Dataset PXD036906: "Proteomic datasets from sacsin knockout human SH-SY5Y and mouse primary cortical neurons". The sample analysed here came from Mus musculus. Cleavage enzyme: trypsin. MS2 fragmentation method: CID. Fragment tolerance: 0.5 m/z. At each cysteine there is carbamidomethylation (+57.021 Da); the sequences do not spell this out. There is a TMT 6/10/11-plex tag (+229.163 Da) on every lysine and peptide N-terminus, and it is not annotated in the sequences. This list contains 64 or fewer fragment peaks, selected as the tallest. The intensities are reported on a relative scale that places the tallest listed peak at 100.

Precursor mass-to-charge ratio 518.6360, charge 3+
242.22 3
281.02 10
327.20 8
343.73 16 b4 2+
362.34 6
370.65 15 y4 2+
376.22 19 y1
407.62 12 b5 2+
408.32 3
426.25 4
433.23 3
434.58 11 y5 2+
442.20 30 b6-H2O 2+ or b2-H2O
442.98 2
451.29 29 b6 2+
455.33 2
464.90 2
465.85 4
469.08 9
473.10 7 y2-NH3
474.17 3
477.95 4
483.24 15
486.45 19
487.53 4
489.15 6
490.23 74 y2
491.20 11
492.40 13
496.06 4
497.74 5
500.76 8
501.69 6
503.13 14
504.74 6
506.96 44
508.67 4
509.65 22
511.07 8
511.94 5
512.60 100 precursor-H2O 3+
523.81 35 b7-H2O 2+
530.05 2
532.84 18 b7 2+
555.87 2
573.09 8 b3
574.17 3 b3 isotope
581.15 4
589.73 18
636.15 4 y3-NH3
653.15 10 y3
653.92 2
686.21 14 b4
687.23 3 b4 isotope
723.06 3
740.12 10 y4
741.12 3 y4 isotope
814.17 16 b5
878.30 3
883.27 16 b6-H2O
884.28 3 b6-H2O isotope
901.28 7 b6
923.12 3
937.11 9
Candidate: ETLLQSYNK (99%)
Modified residues: only the fixed ones
Chemical formula: C64[13C]8H118N14[15N]2O21
Precursor error: -0.3 ppm
Intensity explained: 61%
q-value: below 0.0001
Protein: Mediator of RNA polymerase II transcription subunit 22 (Med22, Q62276)
Position in protein: 12-20
Species: Mus musculus
Precursor neutral mass: 1552.886 Da